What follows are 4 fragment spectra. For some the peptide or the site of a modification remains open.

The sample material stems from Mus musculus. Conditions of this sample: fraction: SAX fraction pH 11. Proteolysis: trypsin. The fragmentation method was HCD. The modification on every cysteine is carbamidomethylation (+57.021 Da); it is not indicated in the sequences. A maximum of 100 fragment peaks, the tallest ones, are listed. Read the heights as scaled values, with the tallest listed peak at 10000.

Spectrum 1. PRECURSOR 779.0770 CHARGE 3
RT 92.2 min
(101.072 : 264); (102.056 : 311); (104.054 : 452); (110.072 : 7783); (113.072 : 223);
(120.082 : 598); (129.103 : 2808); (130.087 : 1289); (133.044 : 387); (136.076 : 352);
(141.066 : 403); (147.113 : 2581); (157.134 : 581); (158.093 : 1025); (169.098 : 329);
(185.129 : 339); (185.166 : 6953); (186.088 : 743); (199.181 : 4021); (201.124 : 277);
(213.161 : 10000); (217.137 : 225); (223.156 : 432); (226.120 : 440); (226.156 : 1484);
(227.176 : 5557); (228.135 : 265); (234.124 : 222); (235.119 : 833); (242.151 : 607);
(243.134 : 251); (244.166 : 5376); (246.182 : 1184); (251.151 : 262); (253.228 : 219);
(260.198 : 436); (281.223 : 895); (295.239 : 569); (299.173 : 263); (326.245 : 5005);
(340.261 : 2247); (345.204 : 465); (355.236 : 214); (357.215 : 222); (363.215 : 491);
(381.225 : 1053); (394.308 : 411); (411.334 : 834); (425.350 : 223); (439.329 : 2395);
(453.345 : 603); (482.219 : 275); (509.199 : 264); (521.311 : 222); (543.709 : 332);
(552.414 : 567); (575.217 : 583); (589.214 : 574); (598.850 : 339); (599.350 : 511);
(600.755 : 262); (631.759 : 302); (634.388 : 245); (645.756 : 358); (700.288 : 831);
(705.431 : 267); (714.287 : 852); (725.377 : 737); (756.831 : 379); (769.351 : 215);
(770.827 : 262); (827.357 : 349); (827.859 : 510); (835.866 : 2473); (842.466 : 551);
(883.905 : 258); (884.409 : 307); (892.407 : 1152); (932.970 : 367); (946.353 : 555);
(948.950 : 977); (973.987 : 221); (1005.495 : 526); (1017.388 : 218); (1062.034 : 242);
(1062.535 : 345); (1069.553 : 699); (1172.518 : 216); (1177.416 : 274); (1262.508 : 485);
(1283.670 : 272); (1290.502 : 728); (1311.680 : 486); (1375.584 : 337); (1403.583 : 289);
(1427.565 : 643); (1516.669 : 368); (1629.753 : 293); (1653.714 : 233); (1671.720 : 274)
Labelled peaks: y1+ (147.113), y2+ (244.166), y3+ (381.225), y6+ (725.377), y13++ (835.866), y14++ (892.407), y15++ (948.950), y16++ (1005.495), y17++ (1062.034), b2+ (213.161), b3+ (326.245), b4+ (439.329), b5+ (552.414), y1-H2O+ (129.103), y1-NH3+ (130.087), y2-H2O+ (226.156), y3-H2O+ (363.215), y13-NH3++ (827.357), a2+ (185.166), a4+ (411.334), internal LI-CO (199.181), internal LH-CO (223.156), internal PQ (226.120), internal LI (227.176), internal HP (235.119), internal LH (251.151), internal LIL (340.261), internal LILI (453.345), internal ACLH (482.219), immonium Q (101.072), immonium E (102.056), immonium H (110.072), immonium C(cam) (133.044), y13-NH3++ isotope (827.859), y17++ isotope (1062.535)
Call: VLILIIPQCRECDACLHPK
Chance of being right: 0.99
Molecular formula: C101H171N29O28S3
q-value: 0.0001
Species: Mus musculus

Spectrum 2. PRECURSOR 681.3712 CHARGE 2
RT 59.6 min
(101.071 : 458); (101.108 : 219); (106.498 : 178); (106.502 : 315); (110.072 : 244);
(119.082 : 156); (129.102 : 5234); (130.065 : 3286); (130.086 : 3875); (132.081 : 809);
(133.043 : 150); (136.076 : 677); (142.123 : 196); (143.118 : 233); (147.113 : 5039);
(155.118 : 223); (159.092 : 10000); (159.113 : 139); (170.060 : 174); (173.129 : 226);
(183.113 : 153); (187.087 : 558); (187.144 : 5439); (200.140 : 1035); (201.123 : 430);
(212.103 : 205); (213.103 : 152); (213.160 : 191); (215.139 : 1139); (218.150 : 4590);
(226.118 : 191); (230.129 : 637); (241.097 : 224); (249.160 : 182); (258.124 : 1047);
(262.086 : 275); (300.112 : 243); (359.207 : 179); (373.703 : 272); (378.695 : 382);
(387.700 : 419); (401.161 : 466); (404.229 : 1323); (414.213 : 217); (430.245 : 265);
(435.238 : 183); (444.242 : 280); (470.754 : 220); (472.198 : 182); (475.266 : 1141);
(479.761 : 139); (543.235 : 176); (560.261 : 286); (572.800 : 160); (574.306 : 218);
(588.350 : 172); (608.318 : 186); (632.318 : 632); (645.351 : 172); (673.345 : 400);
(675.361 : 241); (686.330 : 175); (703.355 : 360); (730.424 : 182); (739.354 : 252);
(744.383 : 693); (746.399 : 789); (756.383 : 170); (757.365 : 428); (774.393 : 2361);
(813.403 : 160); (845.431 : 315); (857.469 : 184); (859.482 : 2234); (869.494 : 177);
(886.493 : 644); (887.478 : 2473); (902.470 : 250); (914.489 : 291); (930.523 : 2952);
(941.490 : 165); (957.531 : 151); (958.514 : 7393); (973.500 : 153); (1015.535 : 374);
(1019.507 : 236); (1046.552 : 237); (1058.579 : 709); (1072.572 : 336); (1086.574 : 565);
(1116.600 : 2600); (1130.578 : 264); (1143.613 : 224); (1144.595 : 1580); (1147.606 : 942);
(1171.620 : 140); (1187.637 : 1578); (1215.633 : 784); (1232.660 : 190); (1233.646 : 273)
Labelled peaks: y1+ (147.113), y2+ (218.150), y3+ (404.229), y4+ (475.266), y5+ (588.350), y7+ (730.424), y9+ (1046.552), y10+ (1147.606), y10++ (574.306), b2+ (215.139), b5+ (632.318), b6+ (703.355), b7+ (774.393), b7++ (387.700), b8+ (887.478), b8++ (444.242), b9+ (958.514), b9++ (479.761), b10+ (1144.595), b10++ (572.800), b11+ (1215.633), b11++ (608.318), y1-H2O+ (129.102), y1-NH3+ (130.086), y2-H2O+ (200.140), y2-NH3+ (201.123), y8-NH3+ (869.494), y10-NH3+ (1130.578), b6-NH3+ (686.330), b7-H2O+ (756.383), b7-NH3+ (757.365), b7-H2O++ (378.695), b8-H2O++ (435.238), b9-NH3+ (941.490), b9-H2O++ (470.754), a2+ (187.144), a6+ (675.361), a7+ (746.399), a8+ (859.482), a9+ (930.523), a10+ (1116.600), a11+ (1187.637), internal AW-CO (230.129), internal AW (258.124), internal TC (262.086), immonium K (101.108), immonium C(cam) (133.043), immonium W (159.092)
Call: TITCRAAIAWAK
Chance of being right: 0.50
Also possible: TLTCRAAIAWAK - 0.50
Leucine and isoleucine cannot be told apart here.

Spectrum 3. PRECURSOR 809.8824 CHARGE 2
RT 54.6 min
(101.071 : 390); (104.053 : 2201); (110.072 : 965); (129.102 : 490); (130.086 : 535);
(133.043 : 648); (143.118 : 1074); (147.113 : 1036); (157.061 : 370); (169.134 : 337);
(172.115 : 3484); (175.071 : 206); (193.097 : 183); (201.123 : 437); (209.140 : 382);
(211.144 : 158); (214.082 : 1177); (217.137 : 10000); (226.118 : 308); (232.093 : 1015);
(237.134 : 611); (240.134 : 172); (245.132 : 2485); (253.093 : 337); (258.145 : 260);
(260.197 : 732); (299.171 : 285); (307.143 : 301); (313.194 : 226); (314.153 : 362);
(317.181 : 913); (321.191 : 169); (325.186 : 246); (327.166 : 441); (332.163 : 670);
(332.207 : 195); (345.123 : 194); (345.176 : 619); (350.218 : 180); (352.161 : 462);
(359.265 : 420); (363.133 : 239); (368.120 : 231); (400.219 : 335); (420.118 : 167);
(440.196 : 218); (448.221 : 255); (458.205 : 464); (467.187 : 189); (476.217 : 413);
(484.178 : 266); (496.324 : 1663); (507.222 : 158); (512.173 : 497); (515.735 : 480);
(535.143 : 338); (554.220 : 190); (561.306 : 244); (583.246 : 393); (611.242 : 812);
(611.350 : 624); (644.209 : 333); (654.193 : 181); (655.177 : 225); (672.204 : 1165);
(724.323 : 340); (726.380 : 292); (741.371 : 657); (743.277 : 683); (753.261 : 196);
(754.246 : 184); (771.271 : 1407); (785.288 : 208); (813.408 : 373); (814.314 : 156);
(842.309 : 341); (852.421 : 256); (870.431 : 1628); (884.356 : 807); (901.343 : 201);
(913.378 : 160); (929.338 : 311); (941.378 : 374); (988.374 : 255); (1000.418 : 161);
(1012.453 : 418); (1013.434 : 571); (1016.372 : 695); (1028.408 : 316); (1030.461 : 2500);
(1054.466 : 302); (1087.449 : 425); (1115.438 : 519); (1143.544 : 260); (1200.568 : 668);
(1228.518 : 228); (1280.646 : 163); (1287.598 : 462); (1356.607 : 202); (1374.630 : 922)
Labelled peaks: y1+ (147.113), y2+ (260.197), y3+ (359.265), y4+ (496.324), y5+ (611.350), y6+ (726.380), y7+ (813.408), y8+ (870.431), y9+ (1030.461), y9++ (515.735), y10+ (1143.544), y11+ (1200.568), y12+ (1287.598), y13+ (1374.630), b2+ (245.132), b3+ (332.163), b5+ (476.217), y1-H2O+ (129.102), y1-NH3+ (130.086), y8-H2O+ (852.421), y9-H2O+ (1012.453), y9-NH3+ (1013.434), y9-NH3++ (507.222), b3-H2O+ (314.153), b5-H2O+ (458.205), a2+ (217.137), a5+ (448.221), internal SS-H2O (157.061), internal SS (175.071), internal IS (201.123), internal HV-CO (209.140), internal SSG-H2O (214.082), internal SSG (232.093), internal HV (237.134), internal SGI-H2O (240.134), internal DH (253.093), internal SGI (258.145), internal ISSG (345.176), internal HVL (350.218), internal DHV (352.161), internal DDH (368.120), internal CGSD (420.118), internal DDHV (467.187), immonium M (104.053), immonium H (110.072), immonium C(cam) (133.043)
Call: MISSGICGSDDHVLK
Chance of being right: 0.99
Molecular formula: C66H111N19O24S2
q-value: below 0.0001
Species: Mus musculus

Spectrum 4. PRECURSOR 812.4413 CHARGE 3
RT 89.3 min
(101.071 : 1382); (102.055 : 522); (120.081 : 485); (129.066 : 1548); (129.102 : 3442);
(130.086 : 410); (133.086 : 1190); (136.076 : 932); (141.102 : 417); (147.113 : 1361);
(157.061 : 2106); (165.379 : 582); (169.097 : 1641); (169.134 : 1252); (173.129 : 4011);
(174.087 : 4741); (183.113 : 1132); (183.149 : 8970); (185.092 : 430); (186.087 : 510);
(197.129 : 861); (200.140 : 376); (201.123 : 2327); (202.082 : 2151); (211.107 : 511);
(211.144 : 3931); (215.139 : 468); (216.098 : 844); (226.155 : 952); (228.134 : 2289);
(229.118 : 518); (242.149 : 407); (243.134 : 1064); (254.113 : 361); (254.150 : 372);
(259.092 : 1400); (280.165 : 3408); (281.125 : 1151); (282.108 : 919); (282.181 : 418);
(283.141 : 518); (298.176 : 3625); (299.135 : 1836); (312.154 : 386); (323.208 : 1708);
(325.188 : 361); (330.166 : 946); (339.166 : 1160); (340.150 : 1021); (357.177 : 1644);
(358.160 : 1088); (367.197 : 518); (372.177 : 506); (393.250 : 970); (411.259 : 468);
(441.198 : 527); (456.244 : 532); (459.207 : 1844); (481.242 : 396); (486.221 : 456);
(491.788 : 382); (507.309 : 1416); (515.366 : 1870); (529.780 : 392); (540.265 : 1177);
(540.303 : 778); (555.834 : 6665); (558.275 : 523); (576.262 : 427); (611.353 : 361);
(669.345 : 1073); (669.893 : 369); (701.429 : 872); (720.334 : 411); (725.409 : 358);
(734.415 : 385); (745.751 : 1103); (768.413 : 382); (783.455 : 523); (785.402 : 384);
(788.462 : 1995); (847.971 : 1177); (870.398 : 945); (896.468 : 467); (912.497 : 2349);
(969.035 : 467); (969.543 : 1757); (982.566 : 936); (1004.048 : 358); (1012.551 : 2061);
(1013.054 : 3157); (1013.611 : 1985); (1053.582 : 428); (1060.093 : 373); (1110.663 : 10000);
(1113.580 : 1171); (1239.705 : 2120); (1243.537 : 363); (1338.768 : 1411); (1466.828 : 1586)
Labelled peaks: y1+ (147.113), y4+ (515.366), y6+ (701.429), y7+ (788.462), y9+ (1013.611), y9++ (507.309), y10+ (1110.663), y10++ (555.834), y11+ (1239.705), y12+ (1338.768), y12++ (669.893), y13+ (1466.828), y14++ (783.455), y15++ (847.971), y16++ (912.497), y17++ (969.035), y18++ (1012.551), b2+ (202.082), b3+ (299.135), y1-H2O+ (129.102), y1-NH3+ (130.086), y3-NH3++ (200.140), y11-H2O++ (611.353), y13-NH3++ (725.409), y18-NH3++ (1004.048), y19-H2O++ (1060.093), b3-H2O+ (281.125), b3-NH3+ (282.108), b5-H2O+ (481.242), a2+ (174.087), internal SPL-H2O (280.165), internal SPL (298.176), internal SIE-H2O (312.154), internal PPK (323.208), internal SIE (330.166), internal EVQ-H2O (339.166), internal EEV-H2O (340.150), internal EVQ (357.177), internal EEV (358.160), internal IEE (372.177), internal PLSI (411.259), internal EVQV (456.244), internal SIEE (459.207), internal EEVQ (486.221), internal PLSIE (540.303), internal PLSIEE (669.345), immonium Q (101.071), immonium E (102.055), y18++ isotope (1013.054)
Call: NSPLSIEEVQVEPPKSGEVRIK
Chance of being right: 0.99
Molecular formula: C106H179N29O36
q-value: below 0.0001
Species: Mus musculus
Probably mixed in: ANPVNCVFFDEANK, charge 2, m/z 812.88; its peaks: b2+ (186.087), b3+ (283.141), y5+ (576.262), y7+ (870.398), y10+ (1243.537)